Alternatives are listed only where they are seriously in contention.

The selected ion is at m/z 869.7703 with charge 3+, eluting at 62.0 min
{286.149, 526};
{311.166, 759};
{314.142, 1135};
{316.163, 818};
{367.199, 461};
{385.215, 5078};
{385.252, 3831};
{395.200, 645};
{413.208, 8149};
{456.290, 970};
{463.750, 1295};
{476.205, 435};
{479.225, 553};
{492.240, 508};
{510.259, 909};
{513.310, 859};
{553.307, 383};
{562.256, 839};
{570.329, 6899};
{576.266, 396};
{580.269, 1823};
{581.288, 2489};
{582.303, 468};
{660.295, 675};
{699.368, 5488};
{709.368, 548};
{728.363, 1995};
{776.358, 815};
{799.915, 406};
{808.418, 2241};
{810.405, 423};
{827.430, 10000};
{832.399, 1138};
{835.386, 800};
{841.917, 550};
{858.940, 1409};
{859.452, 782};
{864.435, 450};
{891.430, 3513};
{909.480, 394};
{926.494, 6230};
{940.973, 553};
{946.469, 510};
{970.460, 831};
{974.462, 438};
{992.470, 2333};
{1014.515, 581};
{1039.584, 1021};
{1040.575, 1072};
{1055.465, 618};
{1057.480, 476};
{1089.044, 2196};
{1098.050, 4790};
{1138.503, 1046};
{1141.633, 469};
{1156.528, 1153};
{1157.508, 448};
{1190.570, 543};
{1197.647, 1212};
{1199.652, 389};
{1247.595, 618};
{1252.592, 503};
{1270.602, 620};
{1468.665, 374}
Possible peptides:
  AGGAGVPAFYTPTGYGTLVQEGGAPIR 0.99
Mods: none
Formula: C118H179N31O36
Theoretical neutral mass: 2606.3129 Da
Precursor error: -9.1 ppm
Share of listed intensity explained: 79%
Cleavages seen: 17 of 26
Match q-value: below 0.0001
Measured neutral mass: 2606.289 Da
Assignments:
286.149 a5
314.142 b5
316.163 internal PAF
385.215 a6
385.252 y3
395.200 b6-H2O
413.208 b6
456.290 y4
463.750 y9^2+
479.225 internal PAFY
510.259 b7
513.310 y5
553.307 y6-NH3
570.329 y6
580.269 internal PAFYT
699.368 y7
709.368 y14^2+
728.363 b9
808.418 y16^2+
810.405 y8-NH3
827.430 y8
858.940 y17^2+
891.430 b10
909.480 y9-NH3
926.494 y9
974.462 b11-H2O
992.470 b11
1039.584 y10
1089.044 y21-H2O^2+
1098.050 y21^2+
1190.570 b13
1197.647 y12
1247.595 b14

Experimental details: Peptides were generated by digestion with trypsin. Measured on timsTOF Pro.